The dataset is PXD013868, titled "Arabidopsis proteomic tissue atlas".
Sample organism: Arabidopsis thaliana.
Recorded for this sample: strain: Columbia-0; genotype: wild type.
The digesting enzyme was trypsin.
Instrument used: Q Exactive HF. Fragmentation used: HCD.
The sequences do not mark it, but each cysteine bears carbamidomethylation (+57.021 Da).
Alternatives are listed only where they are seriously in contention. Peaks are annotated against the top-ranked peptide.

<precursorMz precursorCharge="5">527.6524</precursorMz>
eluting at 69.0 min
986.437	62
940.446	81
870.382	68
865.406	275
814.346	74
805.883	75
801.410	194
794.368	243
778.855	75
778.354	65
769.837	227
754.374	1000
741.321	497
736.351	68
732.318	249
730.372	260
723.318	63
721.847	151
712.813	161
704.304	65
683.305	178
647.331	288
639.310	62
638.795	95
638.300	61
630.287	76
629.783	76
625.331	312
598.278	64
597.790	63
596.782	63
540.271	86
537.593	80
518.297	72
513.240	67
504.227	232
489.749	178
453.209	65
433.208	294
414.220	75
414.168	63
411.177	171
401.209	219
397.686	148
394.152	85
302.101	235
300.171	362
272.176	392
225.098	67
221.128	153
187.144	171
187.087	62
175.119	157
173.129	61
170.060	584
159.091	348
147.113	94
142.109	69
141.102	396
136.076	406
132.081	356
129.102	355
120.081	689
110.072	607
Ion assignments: 147.113 is y1, 518.297 is y4, 647.331 is y5, 794.368 is y6, 397.686 is y6²⁺, 865.406 is y7, 433.208 is y7²⁺, 489.749 is y8²⁺, 540.271 is y9²⁺, 597.790 is y10²⁺, 721.847 is y12²⁺, 805.883 is y14²⁺, 537.593 is y14³⁺, 411.177 is b3, 596.782 is b10²⁺, 778.354 is b13²⁺, 129.102 is y1-H2O, 730.372 is y6-CH4SO, 801.410 is y7-CH4SO, 401.209 is y7-CH4SO²⁺, 638.300 is b11-H2O²⁺, 110.072 is imm. H, 120.081 is imm. F, 159.091 is imm. W, 778.855 is b13²⁺+i
Putative peptide: WSHVTFEHPATFDTLAM[+15.9949]EENKK
Confidence in the match: confident, 99%
Modifications: oxidation on M17 | Chemical formula: C118H172N30O37S | Error: +1.4 ppm | Cleavages seen: 11 of 21 | Precursor neutral mass: 2633.226 Da | Stretches of unproven order: W1-H3, V4-H8, P9-A10, T11-F12, E19-K21